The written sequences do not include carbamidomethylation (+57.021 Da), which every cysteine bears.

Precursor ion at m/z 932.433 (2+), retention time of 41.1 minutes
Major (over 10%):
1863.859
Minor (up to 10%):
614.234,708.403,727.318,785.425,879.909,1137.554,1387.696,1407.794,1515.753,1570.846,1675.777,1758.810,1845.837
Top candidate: TSCGAHLENGEYLLSGR
Reliability: probable
Other possibilities: none
Modifications: only the fixed ones
Molecular formula: C77H122N24O28S
Backbone bonds with an ion: 6 of 16
Protein: Metalloproteinase inhibitor 3-like (LOC113054933, A0A6P6KYP3)
Interpreted peaks:
1863.859: precursor
727.318: b7
1387.696: y12
1675.777: y15
614.234: b6
1515.753: y14
708.403: y6
1137.554: y10

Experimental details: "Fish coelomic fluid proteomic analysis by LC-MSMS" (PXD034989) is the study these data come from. The sample was digested using trypsin. The spectra were recorded on timsTOF Pro.